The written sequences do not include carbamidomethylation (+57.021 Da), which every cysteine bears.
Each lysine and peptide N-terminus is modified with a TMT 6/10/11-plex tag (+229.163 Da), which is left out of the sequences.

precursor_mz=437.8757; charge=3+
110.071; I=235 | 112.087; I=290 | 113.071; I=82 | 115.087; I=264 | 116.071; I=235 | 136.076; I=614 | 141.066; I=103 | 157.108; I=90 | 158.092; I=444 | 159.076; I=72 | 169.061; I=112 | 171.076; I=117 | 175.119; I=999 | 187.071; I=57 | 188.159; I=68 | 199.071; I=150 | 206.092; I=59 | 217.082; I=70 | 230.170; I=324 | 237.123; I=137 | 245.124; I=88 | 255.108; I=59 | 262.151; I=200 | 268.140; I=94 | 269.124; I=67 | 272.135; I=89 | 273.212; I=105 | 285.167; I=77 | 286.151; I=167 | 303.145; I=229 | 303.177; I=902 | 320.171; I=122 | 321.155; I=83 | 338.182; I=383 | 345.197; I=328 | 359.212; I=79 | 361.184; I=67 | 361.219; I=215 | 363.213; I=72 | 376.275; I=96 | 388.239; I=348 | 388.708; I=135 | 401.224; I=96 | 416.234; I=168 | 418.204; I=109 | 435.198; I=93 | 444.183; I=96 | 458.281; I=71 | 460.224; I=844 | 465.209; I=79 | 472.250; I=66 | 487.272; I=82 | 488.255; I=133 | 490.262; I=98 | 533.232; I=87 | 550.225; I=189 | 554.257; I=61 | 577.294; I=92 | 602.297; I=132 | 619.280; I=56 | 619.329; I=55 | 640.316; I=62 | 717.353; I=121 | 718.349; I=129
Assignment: N(+0.98)DYRN(+0.98)DQR
Assignment confidence: 0.99
Runners-up: none in contention
Formula: C50[13C]4H83N16[15N]O21; Calculated mass: 1310.6054 Da; Intensity explained: 49%; Cleavages seen: 6 of 7; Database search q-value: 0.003; From protein: TATA-binding protein-associated factor 2N (TAF15, Q92804); Location: 581-588; Residues the ladder does not order: Y3-R4
Fragment matches: {"112.09": "imm(R-NH3)", "136.08": "imm(Y)", "157.11": "y1-H2O", "158.09": "y1-NH3", "175.12": "y1", "230.17": "whole tag", "285.17": "y2-H2O", "286.15": "y2-NH3", "303.18": "y2", "345.20": "b1", "418.20": "y3", "435.20": "internal DYR", "460.22": "b2", "533.23": "y4", "550.23": "internal DYRN(+0.98)"}

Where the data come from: The biological material was derived from Homo sapiens. Conditions of this sample: strain: KKU-100; material: biliary tract cancer cells; extract: whole proteome. The protein sample was treated with trypsin for digestion. Mass spectrometer: Q Exactive.